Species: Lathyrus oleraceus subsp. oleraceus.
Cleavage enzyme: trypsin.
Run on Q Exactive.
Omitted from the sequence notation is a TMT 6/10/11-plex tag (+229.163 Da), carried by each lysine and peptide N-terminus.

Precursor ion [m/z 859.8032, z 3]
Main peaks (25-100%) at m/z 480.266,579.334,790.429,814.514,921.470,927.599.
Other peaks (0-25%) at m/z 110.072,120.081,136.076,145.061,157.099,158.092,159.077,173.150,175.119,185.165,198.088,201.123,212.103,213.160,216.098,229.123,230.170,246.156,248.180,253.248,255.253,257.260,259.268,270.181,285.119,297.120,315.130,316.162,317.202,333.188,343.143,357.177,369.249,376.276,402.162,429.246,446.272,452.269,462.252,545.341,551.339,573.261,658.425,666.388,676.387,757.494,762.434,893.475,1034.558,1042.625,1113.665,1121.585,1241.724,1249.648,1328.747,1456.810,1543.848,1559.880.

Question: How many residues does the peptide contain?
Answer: 23 residues.

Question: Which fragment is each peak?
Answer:
m/z 579.334: b3
m/z 790.429: b5
m/z 921.470: b6
m/z 480.266: b2
m/z 814.514: y8
m/z 927.599: y9
m/z 230.170: intact tag
m/z 1113.665: y11
m/z 1042.625: y10
m/z 551.339: a3
m/z 175.119: y1
m/z 212.103: internal PN
m/z 216.098: internal SQ
m/z 1034.558: b7
m/z 893.475: a6
m/z 333.188: y3
m/z 658.425: y6
m/z 446.272: y4
m/z 317.202: b1
m/z 270.181: internal IGV
m/z 545.341: y5
m/z 1328.747: y13
m/z 1543.848: y16
m/z 676.387: b4
m/z 452.269: a2
m/z 762.434: a5
m/z 757.494: y7
m/z 343.143: internal PNM
m/z 316.162: y3-NH3
m/z 136.076: Y immonium
m/z 213.160: internal VL
m/z 369.249: internal GVLV
m/z 201.123: internal IS
m/z 1241.724: y12
m/z 1456.810: y15
m/z 158.092: y1-NH3
m/z 159.077: internal AS
m/z 246.156: y2
m/z 198.088: internal SQ-H2O
m/z 145.061: internal SG
m/z 1249.648: b10
m/z 402.162: internal SQAD
m/z 185.165: internal VL-CO
m/z 429.246: y4-NH3
m/z 315.130: internal QAD
m/z 462.252: b2-H2O
m/z 357.177: internal ADIG
m/z 157.099: internal GV
m/z 1121.585: b8

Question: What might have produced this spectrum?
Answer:
1. SYVPNMISGASQADIGVLVISAR | 0.99